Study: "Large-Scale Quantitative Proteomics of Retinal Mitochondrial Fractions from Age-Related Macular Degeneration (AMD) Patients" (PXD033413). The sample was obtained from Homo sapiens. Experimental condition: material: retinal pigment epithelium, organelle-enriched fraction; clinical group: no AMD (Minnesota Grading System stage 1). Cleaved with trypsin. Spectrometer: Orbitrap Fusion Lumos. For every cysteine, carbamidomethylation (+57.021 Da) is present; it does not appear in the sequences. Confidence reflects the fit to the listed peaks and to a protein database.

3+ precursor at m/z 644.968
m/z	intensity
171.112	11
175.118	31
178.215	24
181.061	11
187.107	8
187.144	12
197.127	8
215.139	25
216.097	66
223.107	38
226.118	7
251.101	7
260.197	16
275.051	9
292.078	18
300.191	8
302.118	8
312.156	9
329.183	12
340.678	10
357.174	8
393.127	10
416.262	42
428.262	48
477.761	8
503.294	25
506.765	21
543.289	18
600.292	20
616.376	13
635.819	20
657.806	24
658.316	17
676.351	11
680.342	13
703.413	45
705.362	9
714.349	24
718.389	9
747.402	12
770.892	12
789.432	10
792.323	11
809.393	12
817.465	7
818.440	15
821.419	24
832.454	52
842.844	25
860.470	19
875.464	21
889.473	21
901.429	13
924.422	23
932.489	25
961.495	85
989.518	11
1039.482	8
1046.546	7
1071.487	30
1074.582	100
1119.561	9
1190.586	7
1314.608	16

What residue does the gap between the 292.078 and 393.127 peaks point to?
With a residue mass of 101.048, threonine (T) matches the gap of 101.049.

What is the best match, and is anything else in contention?
MCTLIDKFDEHDGPVR
Confidence in the match: near certain
Other contenders: none found

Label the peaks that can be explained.
428.262 = y4, 175.118 = y1, 1071.487 = y9, 714.349 = y12++, 821.419 = y14++, 657.806 = y11++, 924.422 = y8, 600.292 = y10++, 543.289 = y5, 292.078 = b2, 1314.608 = y11, 901.429 = y15++, 680.342 = y6, 770.892 = y13++, 809.393 = y7, 393.127 = b3, 340.678 = y6++
Further peaks fit a co-eluting peptide: VAEEAIEEAISK [z=2] - 171.112 = b2, 676.351 = y6, 789.432 = y7, 860.470 = y8, 989.518 = y9